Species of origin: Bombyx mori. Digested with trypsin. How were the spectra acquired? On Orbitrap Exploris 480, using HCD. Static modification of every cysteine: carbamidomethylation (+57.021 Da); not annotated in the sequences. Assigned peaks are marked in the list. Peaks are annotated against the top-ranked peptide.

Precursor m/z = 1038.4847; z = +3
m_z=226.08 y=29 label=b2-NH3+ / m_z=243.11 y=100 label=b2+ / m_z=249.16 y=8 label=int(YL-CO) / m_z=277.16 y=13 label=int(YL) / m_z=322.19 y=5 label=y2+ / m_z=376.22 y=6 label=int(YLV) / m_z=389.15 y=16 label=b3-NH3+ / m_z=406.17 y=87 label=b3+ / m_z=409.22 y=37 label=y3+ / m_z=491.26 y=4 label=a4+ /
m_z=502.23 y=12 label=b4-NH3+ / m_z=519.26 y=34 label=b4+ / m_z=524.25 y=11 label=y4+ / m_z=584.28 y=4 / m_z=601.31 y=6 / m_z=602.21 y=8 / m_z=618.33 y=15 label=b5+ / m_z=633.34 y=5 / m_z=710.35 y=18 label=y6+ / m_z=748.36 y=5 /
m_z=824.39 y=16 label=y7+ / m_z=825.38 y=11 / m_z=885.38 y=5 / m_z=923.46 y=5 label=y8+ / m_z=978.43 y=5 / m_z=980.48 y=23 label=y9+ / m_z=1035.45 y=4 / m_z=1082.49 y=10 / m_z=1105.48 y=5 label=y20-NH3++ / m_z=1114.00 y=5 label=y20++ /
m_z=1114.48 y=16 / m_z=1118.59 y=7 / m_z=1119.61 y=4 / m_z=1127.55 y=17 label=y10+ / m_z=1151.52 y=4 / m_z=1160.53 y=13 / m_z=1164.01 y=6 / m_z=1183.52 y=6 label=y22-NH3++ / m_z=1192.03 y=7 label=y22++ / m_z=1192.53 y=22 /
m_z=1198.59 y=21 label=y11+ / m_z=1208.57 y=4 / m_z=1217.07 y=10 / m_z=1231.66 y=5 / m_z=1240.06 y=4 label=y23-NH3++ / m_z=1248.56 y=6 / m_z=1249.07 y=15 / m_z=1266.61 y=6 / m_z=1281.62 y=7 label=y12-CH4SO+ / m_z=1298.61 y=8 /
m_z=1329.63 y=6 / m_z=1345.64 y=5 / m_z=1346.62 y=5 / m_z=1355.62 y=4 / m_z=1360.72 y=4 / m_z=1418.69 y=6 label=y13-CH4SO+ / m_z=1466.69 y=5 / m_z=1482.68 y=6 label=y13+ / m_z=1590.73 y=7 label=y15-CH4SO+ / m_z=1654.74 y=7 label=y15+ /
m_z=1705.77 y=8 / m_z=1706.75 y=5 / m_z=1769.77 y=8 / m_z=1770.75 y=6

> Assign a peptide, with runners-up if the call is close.
NQYLVLGVGTNWNGDHM(ox)AFGVNSVDSFR (prob. 90%)

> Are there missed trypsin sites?
It has none.

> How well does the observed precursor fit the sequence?
Calc. m/z 1038.4893, error -4.4 ppm.

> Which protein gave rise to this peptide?
Low molecular mass lipoprotein 3 (LP3, Q00802), residues 167 to 194; it is shared, with other genes numbering 4.